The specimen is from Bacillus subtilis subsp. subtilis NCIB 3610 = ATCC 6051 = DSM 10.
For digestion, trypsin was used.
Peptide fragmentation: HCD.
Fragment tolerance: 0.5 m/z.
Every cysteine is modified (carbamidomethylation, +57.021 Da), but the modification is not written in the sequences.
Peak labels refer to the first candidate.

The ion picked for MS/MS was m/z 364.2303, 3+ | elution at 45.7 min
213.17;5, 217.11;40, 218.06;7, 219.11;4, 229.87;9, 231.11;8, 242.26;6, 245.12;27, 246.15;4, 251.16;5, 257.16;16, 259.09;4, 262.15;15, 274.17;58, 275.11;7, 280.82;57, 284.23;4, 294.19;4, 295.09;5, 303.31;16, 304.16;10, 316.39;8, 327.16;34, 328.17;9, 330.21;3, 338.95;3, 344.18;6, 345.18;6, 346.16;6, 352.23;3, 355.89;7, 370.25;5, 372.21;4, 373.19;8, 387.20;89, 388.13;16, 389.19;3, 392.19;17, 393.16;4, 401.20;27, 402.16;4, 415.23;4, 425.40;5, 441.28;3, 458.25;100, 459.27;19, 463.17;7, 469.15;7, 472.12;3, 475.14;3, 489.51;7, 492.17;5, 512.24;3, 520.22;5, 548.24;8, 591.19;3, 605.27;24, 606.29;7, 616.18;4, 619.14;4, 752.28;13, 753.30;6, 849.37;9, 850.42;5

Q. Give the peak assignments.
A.
y2+: 274.17
y3+: 387.20
y4+: 458.25
y4++: 229.87
y5+: 605.27
y5++: 303.31
y6+: 752.28
y7+: 849.37
y2-NH3+: 257.16
y3+ 13C: 388.13
y4+ 13C: 459.27
y5+ 13C: 606.29
y6+ 13C: 753.30
y7+ 13C: 850.42

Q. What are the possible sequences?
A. LKPFFALVR
P(correct): 99%

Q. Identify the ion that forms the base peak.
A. The ion y4+ accounts for m/z 458.25: the last 4 residues (ALVR), charge 1+.

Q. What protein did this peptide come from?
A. Multidrug resistance ABC transporter ATP-binding/permease protein BmrA (bmrA, O06967), residues 12 to 20.